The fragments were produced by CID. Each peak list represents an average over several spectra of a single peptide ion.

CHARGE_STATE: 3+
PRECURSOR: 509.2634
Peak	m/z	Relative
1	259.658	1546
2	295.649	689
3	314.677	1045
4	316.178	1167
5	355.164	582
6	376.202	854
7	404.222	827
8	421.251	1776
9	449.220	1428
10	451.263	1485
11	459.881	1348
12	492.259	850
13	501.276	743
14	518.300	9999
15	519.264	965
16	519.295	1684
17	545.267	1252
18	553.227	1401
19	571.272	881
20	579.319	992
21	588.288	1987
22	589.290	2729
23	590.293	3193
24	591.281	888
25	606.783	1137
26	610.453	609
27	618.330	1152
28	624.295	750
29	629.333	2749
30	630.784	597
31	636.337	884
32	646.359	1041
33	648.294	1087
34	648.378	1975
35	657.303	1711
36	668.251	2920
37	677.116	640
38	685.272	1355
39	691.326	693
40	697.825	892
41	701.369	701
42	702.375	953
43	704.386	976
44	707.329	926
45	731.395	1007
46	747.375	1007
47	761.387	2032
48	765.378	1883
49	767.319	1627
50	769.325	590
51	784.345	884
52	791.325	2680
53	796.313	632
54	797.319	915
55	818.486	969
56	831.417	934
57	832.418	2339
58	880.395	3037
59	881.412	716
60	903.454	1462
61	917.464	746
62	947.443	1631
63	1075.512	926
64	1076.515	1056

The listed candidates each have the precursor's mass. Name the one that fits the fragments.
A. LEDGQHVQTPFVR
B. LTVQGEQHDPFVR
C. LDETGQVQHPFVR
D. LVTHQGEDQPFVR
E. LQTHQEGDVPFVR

Result: D, LVTHQGEDQPFVR. A count of matched b and y ions gives 4 for A, 4 for B, 3 for C, 14 for D and 3 for E.

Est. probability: 99%
Assignments: 259.658 is y4²⁺ | 404.222 is y3-NH3 | 421.251 is y3 | 451.263 is b4 | 501.276 is y4-NH3 | 518.300 is y4 | 519.295 is y4+i | 579.319 is b5 | 606.783 is y10²⁺ | 618.330 is b6-H2O | 629.333 is y5-NH3 | 636.337 is b6 | 646.359 is y5 | 648.294 is y11-H2O²⁺ | 657.303 is y11²⁺ | 697.825 is y12-H2O²⁺ | 747.375 is b7-H2O | 761.387 is y6 | 765.378 is b7 | 880.395 is b8 | 881.412 is b8+i | 947.443 is y8 | 1075.512 is y9 | 1076.515 is y9+i